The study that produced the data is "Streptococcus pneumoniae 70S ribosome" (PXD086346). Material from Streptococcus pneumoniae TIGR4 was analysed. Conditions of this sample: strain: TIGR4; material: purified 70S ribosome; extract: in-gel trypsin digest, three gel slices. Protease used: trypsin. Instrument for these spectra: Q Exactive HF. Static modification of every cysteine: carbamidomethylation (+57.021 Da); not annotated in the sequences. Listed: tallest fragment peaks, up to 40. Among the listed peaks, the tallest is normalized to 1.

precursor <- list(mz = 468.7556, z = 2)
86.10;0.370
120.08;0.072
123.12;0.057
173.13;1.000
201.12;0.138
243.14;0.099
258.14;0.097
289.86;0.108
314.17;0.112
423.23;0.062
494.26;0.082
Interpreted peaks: 423.23 -> y3 +FEK | 494.26 -> y4 +A | 201.12 -> b2 +SI | 258.14 -> y2-H2O | 173.13 -> a2 | 243.14 -> int IE | 86.10 -> imm(L/I) | 120.08 -> imm(F)
Best candidate: SIIEAFEK (90%)
PTMs: none; Elemental formula: C43H69N9O14; Theoretical neutral mass: 935.4964 Da; Explained intensity: 87%; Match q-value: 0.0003; Measured neutral mass: 935.497 Da